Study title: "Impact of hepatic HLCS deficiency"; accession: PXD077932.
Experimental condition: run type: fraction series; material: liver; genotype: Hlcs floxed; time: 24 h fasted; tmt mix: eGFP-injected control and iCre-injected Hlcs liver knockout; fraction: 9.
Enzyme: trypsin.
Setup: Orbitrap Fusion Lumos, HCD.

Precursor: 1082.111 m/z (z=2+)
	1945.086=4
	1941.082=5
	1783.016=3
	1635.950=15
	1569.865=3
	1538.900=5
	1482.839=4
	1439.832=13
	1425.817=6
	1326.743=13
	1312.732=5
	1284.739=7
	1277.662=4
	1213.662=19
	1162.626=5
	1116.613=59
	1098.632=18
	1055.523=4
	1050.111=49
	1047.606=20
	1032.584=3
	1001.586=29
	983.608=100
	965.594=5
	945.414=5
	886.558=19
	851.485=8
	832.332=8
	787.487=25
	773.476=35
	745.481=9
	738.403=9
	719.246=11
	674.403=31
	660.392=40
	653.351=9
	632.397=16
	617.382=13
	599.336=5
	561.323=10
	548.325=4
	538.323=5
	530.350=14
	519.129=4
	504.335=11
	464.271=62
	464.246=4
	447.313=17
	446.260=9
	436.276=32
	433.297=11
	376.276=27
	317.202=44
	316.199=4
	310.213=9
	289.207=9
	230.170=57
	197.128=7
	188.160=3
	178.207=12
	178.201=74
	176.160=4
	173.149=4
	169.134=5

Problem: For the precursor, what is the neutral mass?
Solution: The value is 2162.207 Da, the product of (m/z − 1.00728) and 2.

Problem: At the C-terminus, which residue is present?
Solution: Lysine (K).

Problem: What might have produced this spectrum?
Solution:
1. (tmt)-SFPVLLDDPVLGSM(ox)AK(tmt) (very strong)

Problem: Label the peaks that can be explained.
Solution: 983.608 [y8-CH4SO] | 464.271 [b2] | 1116.613 [b8] | 230.170 [intact tag] | 1050.111 [prec-CH4SO++] | 317.202 [b1] | 660.392 [b4] | 773.476 [b5] | 436.276 [a2] | 674.403 [y5-CH4SO] | 1001.586 [b7] | 376.276 [y1] | 787.487 [y6-CH4SO] | 1047.606 [y8] | 886.558 [b6] | 1213.662 [b9] | 1098.632 [y9-CH4SO] | 447.313 [y2] | 632.397 [a4] | 1635.950 [y14-CH4SO] | 530.350 [y3-CH4SO] | 1326.743 [y11-CH4SO] | 1439.832 [y12-CH4SO] | 617.382 [y4-CH4SO] | 561.323 [b3] | 310.213 [int. PVL] | 745.481 [a5] | 653.351 [int. PVLLDD] | 738.403 [y5] | 446.260 [b2-H2O] | 289.207 [a1] | 851.485 [y6] | 197.128 [int. PV] | 1284.739 [a10] | 1425.817 [b11] | 538.323 [int. PVLLD] | 1162.626 [y9] | 1538.900 [y13-CH4SO] | 1312.732 [b10] | 169.134 [int. PV-CO] | 1277.662 [y10] | 1482.839 [b12] | 1569.865 [b13] | 1783.016 [y15-CH4SO]

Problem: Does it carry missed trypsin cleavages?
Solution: Zero.

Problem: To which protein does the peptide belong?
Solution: Akr1c20 protein (Akr1c20, Q8VC77), residues 231 to 246.

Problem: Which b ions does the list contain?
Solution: b1, b2, b3, b4, b5, b6, b7, b8, b9, b10, b11, b12 and b13.